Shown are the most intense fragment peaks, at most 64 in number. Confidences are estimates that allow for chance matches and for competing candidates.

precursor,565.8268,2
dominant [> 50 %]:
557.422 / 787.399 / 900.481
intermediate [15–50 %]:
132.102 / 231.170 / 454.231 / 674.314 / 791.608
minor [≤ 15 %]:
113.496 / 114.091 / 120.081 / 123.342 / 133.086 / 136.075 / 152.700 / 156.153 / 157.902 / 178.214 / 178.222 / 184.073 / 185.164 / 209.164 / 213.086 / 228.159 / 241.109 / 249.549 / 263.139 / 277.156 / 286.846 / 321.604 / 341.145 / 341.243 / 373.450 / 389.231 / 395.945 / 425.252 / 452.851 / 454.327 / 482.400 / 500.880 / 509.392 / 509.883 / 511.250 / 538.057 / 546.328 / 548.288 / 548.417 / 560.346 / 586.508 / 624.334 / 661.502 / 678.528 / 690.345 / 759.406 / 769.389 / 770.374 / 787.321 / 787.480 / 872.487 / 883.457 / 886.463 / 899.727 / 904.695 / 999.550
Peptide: IPDQLGYLVL
Chance of being right: 99%
Molecular formula: C54H87N11O15
Monoisotopic mass: 1129.6383 Da
Error: +0.7 ppm
Cleavages seen: 5 of 9
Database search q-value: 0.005
Protein: Ragulator complex protein LAMTOR4 (LAMTOR4, Q0VGL1)
Residues: 12-21
Residues the ladder does not order: I1-Q4, L5-G6
Peak annotations: 114.091 (y1-H2O), 132.102 (y1), 136.075 (immonium Y), 231.170 (y2), 341.145 (int(PDQ)), 454.231 (b4), 511.250 (int(PDQLG)), 624.334 (b6), 674.314 (int(PDQLGY)), 759.406 (a7), 769.389 (b7-H2O), 770.374 (b7-NH3), 787.399 (b7), 872.487 (a8), 883.457 (b8-NH3), 900.481 (b8), 999.550 (b9)

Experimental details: Species of origin: Homo sapiens. Sample conditions: extract: HLA-I bound peptides (immunoprecipitation). These are peptides measured without any protease digest. MS/MS on Orbitrap Fusion Lumos, fragmentation by HCD.